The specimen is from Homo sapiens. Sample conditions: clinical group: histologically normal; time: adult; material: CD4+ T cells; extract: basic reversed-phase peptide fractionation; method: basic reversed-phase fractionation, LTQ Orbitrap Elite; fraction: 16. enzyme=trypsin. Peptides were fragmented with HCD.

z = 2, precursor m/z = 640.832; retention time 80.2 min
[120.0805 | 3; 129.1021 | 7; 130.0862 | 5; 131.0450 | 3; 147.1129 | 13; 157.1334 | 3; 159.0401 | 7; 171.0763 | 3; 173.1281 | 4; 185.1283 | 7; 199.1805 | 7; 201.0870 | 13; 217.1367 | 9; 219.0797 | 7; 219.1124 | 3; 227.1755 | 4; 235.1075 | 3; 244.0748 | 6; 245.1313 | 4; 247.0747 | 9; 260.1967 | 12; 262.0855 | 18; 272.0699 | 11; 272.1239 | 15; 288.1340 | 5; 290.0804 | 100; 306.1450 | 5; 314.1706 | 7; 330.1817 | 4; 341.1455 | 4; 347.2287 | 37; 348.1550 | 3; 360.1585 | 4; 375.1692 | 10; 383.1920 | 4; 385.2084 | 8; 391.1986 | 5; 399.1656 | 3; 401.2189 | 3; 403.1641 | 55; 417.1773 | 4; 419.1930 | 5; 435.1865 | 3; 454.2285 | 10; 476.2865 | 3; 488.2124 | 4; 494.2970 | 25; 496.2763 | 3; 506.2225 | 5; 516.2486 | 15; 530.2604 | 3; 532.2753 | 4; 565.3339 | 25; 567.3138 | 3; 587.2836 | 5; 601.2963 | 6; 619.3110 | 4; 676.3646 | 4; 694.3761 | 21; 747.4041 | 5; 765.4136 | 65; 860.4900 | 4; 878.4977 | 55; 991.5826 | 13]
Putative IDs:
1. [Carbamyl]-DMLLAEAFSLK, 99%
Modified residues: carbamylation on the N-terminus
Calculated monoisotopic mass: 1279.6482 Da
Intensity explained: 86%
Backbone bonds with an ion: 10 of 10
Species: Homo sapiens
Measured neutral mass: 1279.649 Da
Interpreted peaks: 120.08 (imm. F), 129.10 (y1-H2O), 130.09 (y1-NH3), 131.05 (a1), 147.11 (y1), 157.13 (internal LA-CO), 159.04 (b1), 185.13 (internal LA), 199.18 (internal LL-CO), 201.09 (internal AE), 217.14 (internal ML-CO), 219.11 (internal AF), 227.18 (internal LL), 235.11 (internal FS), 245.13 (internal ML), 260.20 (y2), 262.09 (a2), 272.07 (b2-H2O), 272.12 (internal AEA), 288.13 (internal AFS-H2O), 290.08 (b2), 306.15 (internal AFS), 314.17 (internal LAE), 347.23 (y3), 348.16 (internal EAF), 375.17 (a3), 385.21 (internal LAEA), 403.16 (b3), 419.19 (internal AEAF), 435.19 (internal EAFS), 476.29 (y4-H2O), 494.30 (y4), 516.25 (b4), 565.33 (y5), 587.28 (b5), 676.36 (y6-H2O), 694.38 (y6), 747.40 (y7-H2O), 765.41 (y7), 860.49 (y8-H2O), 878.50 (y8), 991.58 (y9)